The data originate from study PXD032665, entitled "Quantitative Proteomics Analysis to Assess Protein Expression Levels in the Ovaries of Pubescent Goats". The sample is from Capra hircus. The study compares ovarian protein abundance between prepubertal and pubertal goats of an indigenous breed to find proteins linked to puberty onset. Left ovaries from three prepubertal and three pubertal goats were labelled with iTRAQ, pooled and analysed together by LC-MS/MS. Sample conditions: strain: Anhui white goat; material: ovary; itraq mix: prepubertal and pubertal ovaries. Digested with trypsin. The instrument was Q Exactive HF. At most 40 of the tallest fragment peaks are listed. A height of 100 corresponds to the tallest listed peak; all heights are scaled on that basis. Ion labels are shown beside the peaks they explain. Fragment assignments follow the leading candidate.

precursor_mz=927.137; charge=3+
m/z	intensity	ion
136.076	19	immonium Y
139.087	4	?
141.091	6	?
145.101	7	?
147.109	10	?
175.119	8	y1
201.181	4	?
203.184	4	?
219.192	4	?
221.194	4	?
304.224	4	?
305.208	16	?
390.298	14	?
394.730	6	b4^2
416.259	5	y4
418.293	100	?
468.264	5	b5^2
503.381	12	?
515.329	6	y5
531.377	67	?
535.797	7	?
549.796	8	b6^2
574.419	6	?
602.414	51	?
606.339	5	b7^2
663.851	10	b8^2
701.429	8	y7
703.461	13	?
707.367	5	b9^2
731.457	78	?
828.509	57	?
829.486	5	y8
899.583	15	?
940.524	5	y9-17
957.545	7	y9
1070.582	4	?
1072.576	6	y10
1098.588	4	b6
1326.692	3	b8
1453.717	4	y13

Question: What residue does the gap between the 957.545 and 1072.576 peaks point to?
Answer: Peak-to-peak difference 115.031; matches aspartate (D), residue mass 115.027.

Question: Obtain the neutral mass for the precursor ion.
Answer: 2778.389 Da, calculated as (m/z − 1.00728) × 3.

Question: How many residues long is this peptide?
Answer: Length: 21 residues.

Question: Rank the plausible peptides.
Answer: [+304.2054]-TRPEFYLN[+0.9840]SYMDQQSVVGAIR (0.99)

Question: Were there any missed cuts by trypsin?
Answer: Missed cleavages: none.

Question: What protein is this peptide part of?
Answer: Collagen alpha-3(VI) chain (A0A8C2RV80), residues 1072 to 1092; it is shared, with other genes numbering 9.